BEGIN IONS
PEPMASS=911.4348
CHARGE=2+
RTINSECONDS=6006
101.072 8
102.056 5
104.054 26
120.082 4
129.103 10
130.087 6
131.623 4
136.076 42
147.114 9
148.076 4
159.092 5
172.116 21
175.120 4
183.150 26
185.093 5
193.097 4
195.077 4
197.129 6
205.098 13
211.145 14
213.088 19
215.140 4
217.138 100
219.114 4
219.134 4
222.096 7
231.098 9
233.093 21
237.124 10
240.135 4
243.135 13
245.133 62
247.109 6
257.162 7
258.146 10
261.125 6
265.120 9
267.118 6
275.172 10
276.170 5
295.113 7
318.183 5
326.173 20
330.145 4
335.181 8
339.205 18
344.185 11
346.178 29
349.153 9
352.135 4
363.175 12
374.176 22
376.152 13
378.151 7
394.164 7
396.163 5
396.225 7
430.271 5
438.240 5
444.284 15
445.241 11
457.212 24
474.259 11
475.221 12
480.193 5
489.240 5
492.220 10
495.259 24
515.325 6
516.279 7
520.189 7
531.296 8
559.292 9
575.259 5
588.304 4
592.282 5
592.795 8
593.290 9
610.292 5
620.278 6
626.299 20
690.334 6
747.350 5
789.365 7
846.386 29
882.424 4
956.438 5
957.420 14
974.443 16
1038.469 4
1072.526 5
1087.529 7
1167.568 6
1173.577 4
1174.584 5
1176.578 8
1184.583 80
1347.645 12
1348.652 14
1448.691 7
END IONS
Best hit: MLETYPIQGYMGYQK, probability 99%
Formula: C83H124N18O24S2
Monoisotopic mass: 1820.8477 Da
Bonds covered: 13 of 14
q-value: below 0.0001
Protein: Uncharacterized protein (CAALFM_CR01300WA, A0A1D8PRX9)
Location: 79-93
Measured neutral mass: 1820.855 Da
Peak labels: 147.114: y1 | 275.172: y2 | 438.240: y3 | 495.259: y4 | 626.299: y5 | 789.365: y6 | 846.386: y7 | 974.443: y8 | 1087.529: y9 | 1184.583: y10 | 592.795: y10^2+ | 1347.645: y11 | 1448.691: y12 | 245.133: b2 | 374.176: b3 | 475.221: b4 | 129.103: y1-H2O | 130.087: y1-NH3 | 257.162: y2-H2O | 258.146: y2-NH3 | 957.420: y8-NH3 | 457.212: b4-H2O | 620.278: b5-H2O | 217.138: a2 | 346.178: a3 | 183.150: PI-CO internal | 211.145: PI internal | 213.088: ET-H2O internal | 215.140: LE-CO internal | 231.098: ET internal | 237.124: TY-CO internal | 243.135: LE internal | 247.109: TY-H2O internal | 261.125: YP internal | 265.120: TY internal | 267.118: YM-CO internal | 295.113: YM internal | 326.173: LET-H2O internal | 339.205: PIQ internal | 344.185: LET internal | 349.153: QGY internal | 352.135: GYM internal | 376.152: ETY-H2O internal | 394.164: ETY internal | 396.225: PIQG internal | 480.193: QGYM internal | 559.292: PIQGY internal | 690.334: PIQGYM internal | 101.072: Q immonium | 102.056: E immonium | 104.054: M immonium | 136.076: Y immonium | 1348.652: y11 iso1

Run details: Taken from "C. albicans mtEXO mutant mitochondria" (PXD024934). Sample: Candida albicans. Sample details: material: isolated mitochondria; extract: FASP trypsin digest. The proteins underwent trypsin digestion. Note that the data were acquired on LTQ Orbitrap Elite with HCD fragmentation.